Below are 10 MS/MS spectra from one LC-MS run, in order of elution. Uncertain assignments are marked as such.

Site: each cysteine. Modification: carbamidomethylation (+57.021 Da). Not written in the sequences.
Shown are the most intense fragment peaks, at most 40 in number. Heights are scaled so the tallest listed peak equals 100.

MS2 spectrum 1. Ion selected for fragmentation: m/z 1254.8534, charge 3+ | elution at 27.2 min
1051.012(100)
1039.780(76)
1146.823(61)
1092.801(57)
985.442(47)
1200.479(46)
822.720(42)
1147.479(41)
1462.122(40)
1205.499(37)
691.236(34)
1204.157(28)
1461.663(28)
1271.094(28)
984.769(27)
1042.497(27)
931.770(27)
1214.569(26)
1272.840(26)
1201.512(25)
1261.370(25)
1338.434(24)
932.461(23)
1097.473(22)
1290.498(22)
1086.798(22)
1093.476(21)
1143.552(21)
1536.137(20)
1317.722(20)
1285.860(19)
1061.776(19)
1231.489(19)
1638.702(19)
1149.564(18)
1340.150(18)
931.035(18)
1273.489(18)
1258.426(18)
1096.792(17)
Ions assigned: no ion series assigned
Putative IDs: no reliable match

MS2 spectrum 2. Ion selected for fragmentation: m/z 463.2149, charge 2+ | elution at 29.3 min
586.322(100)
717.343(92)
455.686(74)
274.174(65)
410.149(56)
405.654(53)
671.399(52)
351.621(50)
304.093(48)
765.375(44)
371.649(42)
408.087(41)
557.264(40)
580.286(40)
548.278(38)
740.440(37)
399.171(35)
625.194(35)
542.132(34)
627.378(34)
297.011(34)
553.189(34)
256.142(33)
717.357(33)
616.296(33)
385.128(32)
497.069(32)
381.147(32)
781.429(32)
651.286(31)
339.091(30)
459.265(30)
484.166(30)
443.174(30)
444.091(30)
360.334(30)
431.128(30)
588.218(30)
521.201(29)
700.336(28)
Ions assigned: no ion series assigned
Putative IDs: none found

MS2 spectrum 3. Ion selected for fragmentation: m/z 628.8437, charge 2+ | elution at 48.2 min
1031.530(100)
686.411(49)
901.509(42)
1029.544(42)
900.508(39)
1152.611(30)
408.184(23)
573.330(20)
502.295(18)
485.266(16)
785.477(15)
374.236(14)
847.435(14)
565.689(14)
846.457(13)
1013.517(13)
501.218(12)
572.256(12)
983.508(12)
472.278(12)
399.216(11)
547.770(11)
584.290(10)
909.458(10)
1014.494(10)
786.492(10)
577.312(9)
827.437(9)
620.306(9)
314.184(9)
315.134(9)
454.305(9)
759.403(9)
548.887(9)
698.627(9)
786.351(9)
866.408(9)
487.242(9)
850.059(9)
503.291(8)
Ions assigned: 374.236 [y4], 399.216 [internal DVIA], 485.266 [y5-NH3], 502.295 [y5], 573.330 [y6], 686.411 [y7], 785.477 [y8], 866.408 [b8-NH3], 900.508 [y9], 901.509 [y9 isotope], 1029.544 [y10]
Putative IDs:
1. NIEDVIAQGIGK [0.99]
Elemental formula: C54H93N15O19 | Calculated monoisotopic mass: 1255.6772 Da | Error: -3.5 ppm | Explained intensity: 40%

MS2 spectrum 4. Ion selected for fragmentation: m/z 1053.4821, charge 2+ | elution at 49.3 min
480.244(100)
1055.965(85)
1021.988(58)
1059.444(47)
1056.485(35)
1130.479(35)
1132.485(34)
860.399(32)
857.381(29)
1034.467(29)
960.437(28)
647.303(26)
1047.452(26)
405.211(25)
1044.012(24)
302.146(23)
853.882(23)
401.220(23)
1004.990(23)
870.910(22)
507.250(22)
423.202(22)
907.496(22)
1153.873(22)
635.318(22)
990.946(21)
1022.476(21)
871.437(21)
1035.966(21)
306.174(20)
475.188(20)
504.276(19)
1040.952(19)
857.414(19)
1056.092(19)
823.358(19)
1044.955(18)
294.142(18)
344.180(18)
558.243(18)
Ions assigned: 294.142 [y2], 401.220 [b4], 480.244 [y4], 635.318 [b6], 857.381 [y7], 860.399 [b8-NH3], 1059.444 [y9], 1130.479 [y10]
Putative IDs:
1. GLMVYANQVASDM(+15.99)MVSVM(+15.99)K [0.55]
2. GLMVYANQVASDMM(+15.99)VSVM(+15.99)K [0.35]
The site of the modification is ambiguous.

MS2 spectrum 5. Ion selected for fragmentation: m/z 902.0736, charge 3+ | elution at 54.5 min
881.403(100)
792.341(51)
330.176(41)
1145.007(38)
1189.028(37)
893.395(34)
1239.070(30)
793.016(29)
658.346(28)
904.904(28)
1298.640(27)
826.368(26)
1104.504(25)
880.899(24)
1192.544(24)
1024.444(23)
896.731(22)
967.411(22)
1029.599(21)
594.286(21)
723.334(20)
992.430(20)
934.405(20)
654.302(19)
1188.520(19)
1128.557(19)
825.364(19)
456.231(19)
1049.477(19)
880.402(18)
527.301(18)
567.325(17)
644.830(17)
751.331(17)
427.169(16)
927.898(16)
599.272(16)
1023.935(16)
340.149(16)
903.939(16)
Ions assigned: 330.176 [b3], 594.286 [y5], 658.346 [b6], 723.334 [y12-NH3++], 751.331 [b14++], 792.341 [b15-NH3++], 1023.935 [y18++], 1024.444 [y18++ isotope], 1104.504 [y9]
Putative IDs:
1. MVVSQIDGHMSGQMVEHLMNSVM(+15.99)K [0.50]
2. MVVSQIDGHMSGQMVEHLM(+15.99)NSVMK [0.10]
The site of the modification is ambiguous.

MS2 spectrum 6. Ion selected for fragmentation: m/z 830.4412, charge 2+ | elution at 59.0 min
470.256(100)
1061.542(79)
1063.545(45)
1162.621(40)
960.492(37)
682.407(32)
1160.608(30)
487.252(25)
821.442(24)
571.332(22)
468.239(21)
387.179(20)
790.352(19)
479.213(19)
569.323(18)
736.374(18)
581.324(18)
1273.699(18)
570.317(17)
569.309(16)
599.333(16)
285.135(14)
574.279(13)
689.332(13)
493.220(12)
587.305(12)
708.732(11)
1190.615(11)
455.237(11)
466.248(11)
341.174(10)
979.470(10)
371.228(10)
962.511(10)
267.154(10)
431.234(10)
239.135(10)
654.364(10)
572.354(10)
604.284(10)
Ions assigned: no ion series assigned
Putative IDs: no reliable match

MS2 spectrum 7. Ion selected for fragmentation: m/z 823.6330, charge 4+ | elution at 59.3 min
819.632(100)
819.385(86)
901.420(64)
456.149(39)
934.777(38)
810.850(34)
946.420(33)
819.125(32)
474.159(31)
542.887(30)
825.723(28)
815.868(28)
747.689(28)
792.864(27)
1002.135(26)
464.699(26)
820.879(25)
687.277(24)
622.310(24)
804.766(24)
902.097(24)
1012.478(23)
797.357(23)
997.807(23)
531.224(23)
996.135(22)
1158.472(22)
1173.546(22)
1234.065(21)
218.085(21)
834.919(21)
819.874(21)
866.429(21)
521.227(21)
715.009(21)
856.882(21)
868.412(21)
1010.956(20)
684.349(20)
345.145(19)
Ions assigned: 474.159 [b4-NH3], 687.277 [b6-NH3], 819.125 [prec-H2O++++], 819.385 [prec-NH3++++], 819.632 [prec-NH3++++ isotope], 825.723 [y20+++], 901.420 [y22+++], 946.420 [b8], 1173.546 [y19++]
Putative IDs:
1. QCTTVNLEDLVVAHHEMGHIQYFMQYK [0.60]

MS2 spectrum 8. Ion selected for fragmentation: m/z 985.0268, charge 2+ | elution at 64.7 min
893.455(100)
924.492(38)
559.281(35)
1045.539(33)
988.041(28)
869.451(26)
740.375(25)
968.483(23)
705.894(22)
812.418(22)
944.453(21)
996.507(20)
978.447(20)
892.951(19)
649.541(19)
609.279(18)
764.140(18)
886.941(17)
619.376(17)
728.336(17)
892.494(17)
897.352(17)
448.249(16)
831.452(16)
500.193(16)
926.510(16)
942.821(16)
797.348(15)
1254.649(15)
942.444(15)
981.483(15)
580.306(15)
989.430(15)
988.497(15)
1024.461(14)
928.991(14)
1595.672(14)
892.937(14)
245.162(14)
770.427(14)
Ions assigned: no ion series assigned
Putative IDs: no confident match

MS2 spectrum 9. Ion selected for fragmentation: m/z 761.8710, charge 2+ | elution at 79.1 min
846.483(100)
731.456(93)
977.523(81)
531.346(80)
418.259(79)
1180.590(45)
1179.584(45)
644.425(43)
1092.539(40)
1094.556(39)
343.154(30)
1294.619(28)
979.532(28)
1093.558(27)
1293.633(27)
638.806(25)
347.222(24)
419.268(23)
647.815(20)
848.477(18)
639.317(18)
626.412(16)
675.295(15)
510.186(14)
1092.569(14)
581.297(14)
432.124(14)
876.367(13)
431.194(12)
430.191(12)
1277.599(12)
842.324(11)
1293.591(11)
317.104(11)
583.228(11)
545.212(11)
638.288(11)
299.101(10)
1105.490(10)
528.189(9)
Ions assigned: no ion series assigned
Putative IDs: unassigned

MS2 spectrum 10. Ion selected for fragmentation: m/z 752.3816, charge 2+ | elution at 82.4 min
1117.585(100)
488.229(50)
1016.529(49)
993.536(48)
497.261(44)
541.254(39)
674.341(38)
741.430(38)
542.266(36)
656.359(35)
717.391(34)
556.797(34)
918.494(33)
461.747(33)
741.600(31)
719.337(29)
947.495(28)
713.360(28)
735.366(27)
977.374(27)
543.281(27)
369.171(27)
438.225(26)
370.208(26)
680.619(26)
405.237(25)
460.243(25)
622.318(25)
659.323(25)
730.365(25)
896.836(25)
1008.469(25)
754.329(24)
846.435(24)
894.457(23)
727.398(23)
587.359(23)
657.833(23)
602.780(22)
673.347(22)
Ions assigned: no ion series assigned
Putative IDs: no reliable match

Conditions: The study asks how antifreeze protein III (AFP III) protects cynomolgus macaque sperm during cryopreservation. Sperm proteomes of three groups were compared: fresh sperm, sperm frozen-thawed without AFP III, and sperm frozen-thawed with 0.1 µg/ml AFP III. Sample conditions: organism: Macaca fascicularis; material: sperm. Peptides were produced with trypsin as the protease. These spectra were measured on timsTOF Pro.